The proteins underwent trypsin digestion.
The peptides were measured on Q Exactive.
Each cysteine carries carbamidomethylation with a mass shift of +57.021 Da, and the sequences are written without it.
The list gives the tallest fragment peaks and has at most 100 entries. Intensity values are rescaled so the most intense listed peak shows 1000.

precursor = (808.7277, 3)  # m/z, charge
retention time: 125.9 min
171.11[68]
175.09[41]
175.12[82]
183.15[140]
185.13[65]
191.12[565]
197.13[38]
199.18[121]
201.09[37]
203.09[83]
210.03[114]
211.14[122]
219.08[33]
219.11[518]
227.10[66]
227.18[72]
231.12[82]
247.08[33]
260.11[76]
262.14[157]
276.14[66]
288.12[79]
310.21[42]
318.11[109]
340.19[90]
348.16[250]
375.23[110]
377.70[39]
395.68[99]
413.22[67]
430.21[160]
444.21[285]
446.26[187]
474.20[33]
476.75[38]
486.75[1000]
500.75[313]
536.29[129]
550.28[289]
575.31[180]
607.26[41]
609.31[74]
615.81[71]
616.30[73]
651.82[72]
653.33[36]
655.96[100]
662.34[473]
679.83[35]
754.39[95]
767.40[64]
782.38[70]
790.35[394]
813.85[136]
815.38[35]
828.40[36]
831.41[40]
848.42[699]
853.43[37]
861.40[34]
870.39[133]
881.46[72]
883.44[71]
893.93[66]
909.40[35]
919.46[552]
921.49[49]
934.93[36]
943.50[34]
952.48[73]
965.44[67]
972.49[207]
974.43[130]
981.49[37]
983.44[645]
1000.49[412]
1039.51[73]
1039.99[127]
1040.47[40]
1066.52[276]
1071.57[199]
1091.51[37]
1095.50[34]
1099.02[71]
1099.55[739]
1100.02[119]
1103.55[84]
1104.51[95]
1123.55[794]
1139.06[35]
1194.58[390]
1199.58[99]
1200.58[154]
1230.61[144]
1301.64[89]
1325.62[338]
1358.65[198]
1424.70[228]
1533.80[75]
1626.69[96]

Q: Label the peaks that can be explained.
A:
262.14 → y2
375.23 → y3
446.26 → y4
575.31 → y5
662.34 → y6
848.42 → y7
919.46 → y8
1066.52 → y9
1123.55 → y10
1194.58 → y11
1325.62 → y12
1424.70 → y13
1103.55 → y20++
1139.06 → y21++
219.11 → b2
348.16 → b3
790.35 → b7
395.68 → b7++
444.21 → b8++
1000.49 → b9
500.75 → b9++
1099.55 → b10
550.28 → b10++
1230.61 → b11
615.81 → b11++
1301.64 → b12
1358.65 → b13
679.83 → b13++
972.49 → y18-H2O++
191.12 → a2
175.09 → int(MA-CO)
183.15 → int(PI-CO)
185.13 → int(AL)
201.09 → int(AE)
203.09 → int(MA)
211.14 → int(PI)
231.12 → int(VM)
260.11 → int(MAG)
276.14 → int(AGF)
288.12 → int(SEA)
310.21 → int(PIV)
474.20 → int(AWSE)
616.30 → b11++ isotope

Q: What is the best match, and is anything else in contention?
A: FAEDGRNPIVMAGFAWSEALDK [0.99]

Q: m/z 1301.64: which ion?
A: m/z 1301.64 is labelled b12, which refers to the first 12 residues (FAEDGRNPIVMA), charge 1+.

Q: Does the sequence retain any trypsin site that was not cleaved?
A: n = 1; after R6.